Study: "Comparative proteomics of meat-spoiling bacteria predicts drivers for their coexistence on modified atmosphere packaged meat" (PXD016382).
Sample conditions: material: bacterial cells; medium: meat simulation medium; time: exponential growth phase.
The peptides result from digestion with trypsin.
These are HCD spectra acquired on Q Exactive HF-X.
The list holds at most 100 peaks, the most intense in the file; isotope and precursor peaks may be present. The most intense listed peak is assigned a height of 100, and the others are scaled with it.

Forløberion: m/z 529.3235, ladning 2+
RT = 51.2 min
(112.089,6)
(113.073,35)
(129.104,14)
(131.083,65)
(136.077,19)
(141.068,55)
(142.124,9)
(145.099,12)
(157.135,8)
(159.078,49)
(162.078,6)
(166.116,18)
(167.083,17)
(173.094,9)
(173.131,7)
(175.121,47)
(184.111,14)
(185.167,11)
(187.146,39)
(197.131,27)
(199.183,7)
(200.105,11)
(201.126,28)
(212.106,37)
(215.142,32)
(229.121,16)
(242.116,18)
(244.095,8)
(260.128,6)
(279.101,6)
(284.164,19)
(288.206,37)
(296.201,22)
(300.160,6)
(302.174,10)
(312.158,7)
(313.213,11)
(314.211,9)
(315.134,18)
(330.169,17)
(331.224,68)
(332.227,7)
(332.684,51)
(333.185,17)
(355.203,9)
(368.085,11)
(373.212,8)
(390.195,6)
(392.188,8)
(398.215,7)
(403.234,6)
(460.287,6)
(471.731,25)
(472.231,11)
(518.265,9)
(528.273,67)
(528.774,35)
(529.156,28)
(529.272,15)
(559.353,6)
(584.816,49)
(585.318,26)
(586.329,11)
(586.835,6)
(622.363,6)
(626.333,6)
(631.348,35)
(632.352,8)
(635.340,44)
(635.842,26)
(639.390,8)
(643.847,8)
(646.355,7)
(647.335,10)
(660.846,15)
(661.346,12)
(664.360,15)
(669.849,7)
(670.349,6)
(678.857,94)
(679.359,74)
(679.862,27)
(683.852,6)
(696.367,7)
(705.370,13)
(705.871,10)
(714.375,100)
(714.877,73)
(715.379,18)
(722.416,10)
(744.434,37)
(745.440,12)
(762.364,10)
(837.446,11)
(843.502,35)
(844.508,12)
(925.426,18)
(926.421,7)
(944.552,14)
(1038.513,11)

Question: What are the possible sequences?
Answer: ITVIIDDIR
ID confidence: 99%

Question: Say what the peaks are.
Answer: y1 175.121; a2 187.146; y6 744.434; y2 288.206; y7 843.502; y5 631.348; b2 215.142; b2-H2O 197.131; b3-H2O 296.201; y8 944.552; y7 isotope 844.508; y6 isotope 745.440; b3 314.211; y4 518.265; y5 isotope 632.352; y3 403.234; imm R-NH3 112.089
Likely co-fragmented peptide: KLPSVNIDYVEAIK, 3+, precursor 530.31. Ions: y5 559.353; b6 639.390; y6 722.416; y7 837.446